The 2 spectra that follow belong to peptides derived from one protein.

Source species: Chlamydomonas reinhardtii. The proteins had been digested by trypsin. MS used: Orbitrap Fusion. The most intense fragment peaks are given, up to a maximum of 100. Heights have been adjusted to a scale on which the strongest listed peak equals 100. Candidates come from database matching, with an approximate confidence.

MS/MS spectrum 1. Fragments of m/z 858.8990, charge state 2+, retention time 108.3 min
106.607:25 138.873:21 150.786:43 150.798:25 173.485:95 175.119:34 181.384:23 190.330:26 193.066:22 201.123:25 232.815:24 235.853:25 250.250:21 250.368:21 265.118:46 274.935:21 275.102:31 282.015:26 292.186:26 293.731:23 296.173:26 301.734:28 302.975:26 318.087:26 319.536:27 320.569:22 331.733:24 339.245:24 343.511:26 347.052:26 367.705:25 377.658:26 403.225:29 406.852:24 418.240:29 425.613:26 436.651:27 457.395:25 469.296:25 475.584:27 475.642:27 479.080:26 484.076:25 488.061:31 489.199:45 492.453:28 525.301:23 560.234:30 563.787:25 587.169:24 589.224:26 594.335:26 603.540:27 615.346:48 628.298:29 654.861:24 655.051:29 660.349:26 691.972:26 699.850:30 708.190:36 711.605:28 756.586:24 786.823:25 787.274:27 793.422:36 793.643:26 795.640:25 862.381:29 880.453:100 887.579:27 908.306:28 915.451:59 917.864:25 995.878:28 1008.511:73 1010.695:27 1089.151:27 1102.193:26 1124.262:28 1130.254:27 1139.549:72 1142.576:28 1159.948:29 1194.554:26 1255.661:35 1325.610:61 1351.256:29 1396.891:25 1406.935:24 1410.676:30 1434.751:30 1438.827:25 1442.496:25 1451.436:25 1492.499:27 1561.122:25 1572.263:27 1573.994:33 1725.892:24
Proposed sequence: EYVDAMQSLFDATAR 99%
Fragment matches:
y(1): 175.119
a(2): 265.118
b(2)-H2O: 275.102
y(4): 418.240
b(4)-H2O: 489.199
b(5)-H2O: 560.234
y(7): 793.422
y(8): 880.453
y(9): 1008.511
y(10): 1139.549
y(12): 1325.610

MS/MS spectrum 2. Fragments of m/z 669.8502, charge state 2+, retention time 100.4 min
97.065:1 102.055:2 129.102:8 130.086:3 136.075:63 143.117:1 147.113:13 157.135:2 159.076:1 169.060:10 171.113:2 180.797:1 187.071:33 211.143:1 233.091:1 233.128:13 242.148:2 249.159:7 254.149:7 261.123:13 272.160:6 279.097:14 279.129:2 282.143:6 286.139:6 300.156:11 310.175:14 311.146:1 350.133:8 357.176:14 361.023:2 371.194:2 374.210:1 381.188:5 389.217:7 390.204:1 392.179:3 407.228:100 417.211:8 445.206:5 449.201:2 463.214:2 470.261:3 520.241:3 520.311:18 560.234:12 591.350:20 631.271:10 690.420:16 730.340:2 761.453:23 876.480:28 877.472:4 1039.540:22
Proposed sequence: EGLYDAVALPYK 99%
Fragment matches:
a(1): 102.055
y(1)-H2O: 129.102
y(1)-NH3: 130.086
immonium Y: 136.075
int. GL-CO: 143.117
y(1): 147.113
a(2): 159.076
b(2)-H2O: 169.060
int. GL: 171.113
b(2): 187.071
int. LP: 211.143
int. PY-CO: 233.128
int. AVA: 242.148
int. PY: 261.123
a(3): 272.160
int. YD: 279.097
b(3)-H2O: 282.143
int. DAV: 286.139
b(3): 300.156
y(2): 310.175
int. YDA: 350.133
int. DAVA: 357.176
y(3)-H2O: 389.217
y(3)-NH3: 390.204
int. LYD: 392.179
y(3): 407.228
b(4)-H2O: 445.206
int. GLYD: 449.201
b(4): 463.214
y(4): 520.311
b(5)-H2O: 560.234
y(5): 591.350
b(6)-H2O: 631.271
y(6): 690.420
b(7)-H2O: 730.340
y(7): 761.453
y(8): 876.480
y(9): 1039.540

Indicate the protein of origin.
Serpin domain-containing protein (CHLRE_16g679550v5, A0A2K3CV60).

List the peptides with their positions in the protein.
EYVDAMQSLFDATAR (130-144), EGLYDAVALPYK (231-242).

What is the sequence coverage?
27 of 332 residues (8%).